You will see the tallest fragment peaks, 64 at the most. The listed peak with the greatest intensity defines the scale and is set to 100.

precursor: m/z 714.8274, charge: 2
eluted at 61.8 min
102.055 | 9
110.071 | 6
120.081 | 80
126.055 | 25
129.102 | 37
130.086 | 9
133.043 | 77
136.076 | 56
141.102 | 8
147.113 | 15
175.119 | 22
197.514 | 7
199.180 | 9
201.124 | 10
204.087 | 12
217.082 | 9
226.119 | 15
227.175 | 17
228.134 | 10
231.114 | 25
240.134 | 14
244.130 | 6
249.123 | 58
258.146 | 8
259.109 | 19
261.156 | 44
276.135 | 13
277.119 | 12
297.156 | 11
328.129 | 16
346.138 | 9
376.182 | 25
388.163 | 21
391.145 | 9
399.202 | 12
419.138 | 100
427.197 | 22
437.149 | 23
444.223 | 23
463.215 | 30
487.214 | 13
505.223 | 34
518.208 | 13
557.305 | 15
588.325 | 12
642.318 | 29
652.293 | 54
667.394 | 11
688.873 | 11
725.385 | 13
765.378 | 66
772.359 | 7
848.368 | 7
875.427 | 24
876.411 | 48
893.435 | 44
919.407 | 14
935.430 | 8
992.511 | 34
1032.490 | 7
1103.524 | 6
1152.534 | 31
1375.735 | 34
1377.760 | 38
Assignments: 147.113 [y1 +K], 261.156 [y2 +N], 376.182 [y3 +D], 505.223 [y4 +E], 652.293 [y5 +F], 765.378 [y6 +L], 893.435 [y7 +Q], 992.511 [y8 +V], 1152.534 [y9 +C[Carbamidomethyl]], 277.119 [b2 +EF], 437.149 [b3 +C[Carbamidomethyl]], 129.102 [y1-H2O], 130.086 [y1-NH3], 244.130 [y2-NH3], 487.214 [y4-H2O], 875.427 [y7-H2O], 876.411 [y7-NH3], 259.109 [b2-H2O], 419.138 [b3-H2O], 518.208 [b4-H2O], 102.055 [a1], 249.123 [a2], 228.134 [internal-VQ], 388.163 [internal-C[Carbamidomethyl]VQ], 120.081 [immonium F], 133.043 [immonium C(cam)]
Best match: EFC[Carbamidomethyl]VQLFEDNK - 0.99
Mods: carbamidomethylation on C3 | Elemental formula: C63H93N15O21S | Error: +0.8 ppm | Explained intensity: 60% | Bonds covered: 9 of 10 | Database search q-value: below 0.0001 | Protein match: Adenosine deaminase domain-containing protein (SMACR_07113, A0A8S8ZWW9) | Observed mass: 1427.640 Da

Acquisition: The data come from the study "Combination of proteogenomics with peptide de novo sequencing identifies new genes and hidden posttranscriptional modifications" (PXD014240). Sample species: Sordaria macrospora. Conditions of this sample: strain: R19027 (wild type); genotype: wild type; genome: PRJNA391581; material: mycelium; time: 7 days; medium: BMM liquid medium; method: trypsin digestion, pH 8. Digestion enzyme: trypsin.